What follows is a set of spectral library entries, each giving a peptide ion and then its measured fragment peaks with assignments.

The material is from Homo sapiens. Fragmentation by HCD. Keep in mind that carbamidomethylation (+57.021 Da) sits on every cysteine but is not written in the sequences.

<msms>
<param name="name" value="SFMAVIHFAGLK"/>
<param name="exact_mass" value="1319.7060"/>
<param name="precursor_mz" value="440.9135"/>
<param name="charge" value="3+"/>
<peakList>
  <pt mz="110.073" intensity="55" ion="imm. H"/>
  <pt mz="120.082" intensity="201" ion="imm. F"/>
  <pt mz="129.104" intensity="58" ion="y1-H2O"/>
  <pt mz="130.070" intensity="31"/>
  <pt mz="130.087" intensity="60" ion="y1-NH3"/>
  <pt mz="143.119" intensity="55" ion="int. AV-CO"/>
  <pt mz="144.082" intensity="37"/>
  <pt mz="147.114" intensity="76" ion="y1"/>
  <pt mz="162.093" intensity="95"/>
  <pt mz="166.063" intensity="13"/>
  <pt mz="171.114" intensity="39" ion="int. AV"/>
  <pt mz="175.091" intensity="126" ion="int. MA-CO"/>
  <pt mz="185.166" intensity="36"/>
  <pt mz="200.141" intensity="17"/>
  <pt mz="203.087" intensity="237" ion="int. MA"/>
  <pt mz="203.118" intensity="55"/>
  <pt mz="207.115" intensity="1000" ion="a2"/>
  <pt mz="223.158" intensity="10" ion="int. IH-CO"/>
  <pt mz="234.125" intensity="15"/>
  <pt mz="235.110" intensity="128" ion="b2"/>
  <pt mz="251.123" intensity="42" ion="int. FM-CO"/>
  <pt mz="251.152" intensity="39" ion="int. IH"/>
  <pt mz="257.139" intensity="21"/>
  <pt mz="260.199" intensity="15" ion="y2"/>
  <pt mz="276.136" intensity="21" ion="int. FAG"/>
  <pt mz="279.119" intensity="21" ion="int. FM"/>
  <pt mz="285.136" intensity="33" ion="int. HF"/>
  <pt mz="302.156" intensity="136" ion="int. MAV"/>
  <pt mz="317.221" intensity="32" ion="y3"/>
  <pt mz="336.698" intensity="151" ion="y6 2+"/>
  <pt mz="338.164" intensity="19"/>
  <pt mz="350.157" intensity="14" ion="int. FMA"/>
  <pt mz="350.221" intensity="23" ion="int. VIH"/>
  <pt mz="356.174" intensity="13" ion="int. HFA"/>
  <pt mz="361.226" intensity="14"/>
  <pt mz="388.259" intensity="91" ion="y4"/>
  <pt mz="393.239" intensity="99" ion="y7 2+"/>
  <pt mz="398.222" intensity="23" ion="int. IHF"/>
  <pt mz="413.196" intensity="22" ion="int. HFAG"/>
  <pt mz="421.262" intensity="18" ion="int. AVIH"/>
  <pt mz="442.775" intensity="74" ion="y8 2+"/>
  <pt mz="469.253" intensity="11"/>
  <pt mz="478.294" intensity="119" ion="y9 2+"/>
  <pt mz="498.288" intensity="29"/>
  <pt mz="524.307" intensity="12"/>
  <pt mz="526.282" intensity="62"/>
  <pt mz="535.329" intensity="194" ion="y5"/>
  <pt mz="543.815" intensity="86" ion="y10 2+"/>
  <pt mz="552.301" intensity="22"/>
  <pt mz="568.330" intensity="26"/>
  <pt mz="611.373" intensity="13"/>
  <pt mz="625.351" intensity="19"/>
  <pt mz="639.367" intensity="46"/>
  <pt mz="653.411" intensity="15"/>
  <pt mz="654.376" intensity="25"/>
  <pt mz="672.388" intensity="292" ion="y6"/>
  <pt mz="696.388" intensity="26"/>
  <pt mz="738.436" intensity="11"/>
  <pt mz="785.473" intensity="219" ion="y7"/>
  <pt mz="809.472" intensity="16"/>
  <pt mz="827.430" intensity="24"/>
  <pt mz="884.542" intensity="96" ion="y8"/>
  <pt mz="940.519" intensity="10"/>
  <pt mz="955.580" intensity="75" ion="y9"/>
</peakList>
</msms>
Est. probability: 99%

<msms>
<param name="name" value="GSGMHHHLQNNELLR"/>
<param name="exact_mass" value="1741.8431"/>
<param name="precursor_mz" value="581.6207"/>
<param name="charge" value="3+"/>
<peakList>
  <pt mz="110.071" intensity="672" ion="imm. H"/>
  <pt mz="117.065" intensity="103" ion="a2"/>
  <pt mz="145.060" intensity="96" ion="b2"/>
  <pt mz="175.118" intensity="470" ion="y1"/>
  <pt mz="184.071" intensity="299" ion="b3-H2O"/>
  <pt mz="202.082" intensity="122" ion="b3"/>
  <pt mz="223.154" intensity="87" ion="int. HL-CO"/>
  <pt mz="242.149" intensity="93" ion="int. LQ"/>
  <pt mz="251.149" intensity="120" ion="int. HL"/>
  <pt mz="257.124" intensity="192"/>
  <pt mz="258.098" intensity="218"/>
  <pt mz="275.124" intensity="441" ion="int. HH"/>
  <pt mz="288.201" intensity="173" ion="y2"/>
  <pt mz="358.654" intensity="341"/>
  <pt mz="372.651" intensity="277" ion="b7 2+"/>
  <pt mz="394.175" intensity="144"/>
  <pt mz="401.285" intensity="442" ion="y3"/>
  <pt mz="406.189" intensity="101"/>
  <pt mz="415.196" intensity="398"/>
  <pt mz="429.195" intensity="226" ion="b8 2+"/>
  <pt mz="434.734" intensity="133" ion="y7-H2O 2+"/>
  <pt mz="437.707" intensity="111"/>
  <pt mz="442.185" intensity="219" ion="a5"/>
  <pt mz="465.235" intensity="95"/>
  <pt mz="470.178" intensity="258" ion="b5"/>
  <pt mz="470.915" intensity="124"/>
  <pt mz="484.218" intensity="109" ion="b9-H2O 2+"/>
  <pt mz="493.222" intensity="224" ion="b9 2+"/>
  <pt mz="528.260" intensity="102"/>
  <pt mz="530.329" intensity="273" ion="y4"/>
  <pt mz="533.604" intensity="285" ion="y13 3+"/>
  <pt mz="556.941" intensity="127"/>
  <pt mz="560.290" intensity="97" ion="y9-NH3 2+"/>
  <pt mz="562.612" intensity="216" ion="y14 3+"/>
  <pt mz="563.936" intensity="87"/>
  <pt mz="568.810" intensity="484" ion="y9 2+"/>
  <pt mz="569.610" intensity="108"/>
  <pt mz="569.945" intensity="321"/>
  <pt mz="575.616" intensity="392" ion="precursor-H2O 3+"/>
  <pt mz="575.948" intensity="621" ion="precursor-NH3 3+"/>
  <pt mz="579.242" intensity="178" ion="a6"/>
  <pt mz="589.225" intensity="140" ion="b6-H2O"/>
  <pt mz="607.242" intensity="345" ion="b6"/>
  <pt mz="607.764" intensity="104"/>
  <pt mz="628.830" intensity="97" ion="y10-NH3 2+"/>
  <pt mz="637.338" intensity="541" ion="y10 2+"/>
  <pt mz="644.371" intensity="386" ion="y5"/>
  <pt mz="671.785" intensity="154" ion="b12 2+"/>
  <pt mz="697.357" intensity="85" ion="y11-NH3 2+"/>
  <pt mz="705.869" intensity="385" ion="y11 2+"/>
  <pt mz="716.302" intensity="181" ion="a7"/>
  <pt mz="726.286" intensity="142" ion="b7-H2O"/>
  <pt mz="741.381" intensity="190" ion="y6-NH3"/>
  <pt mz="744.295" intensity="491" ion="b7"/>
  <pt mz="758.412" intensity="1000" ion="y6"/>
  <pt mz="799.899" intensity="234" ion="y13 2+"/>
  <pt mz="857.377" intensity="216" ion="b8"/>
  <pt mz="868.452" intensity="90" ion="y7-H2O"/>
  <pt mz="869.444" intensity="487" ion="y7-NH3"/>
  <pt mz="886.469" intensity="911" ion="y7"/>
  <pt mz="897.438" intensity="216"/>
  <pt mz="999.553" intensity="578" ion="y8"/>
  <pt mz="1136.616" intensity="392" ion="y9"/>
  <pt mz="1273.663" intensity="85" ion="y10"/>
</peakList>
</msms>
Est. probability: 99%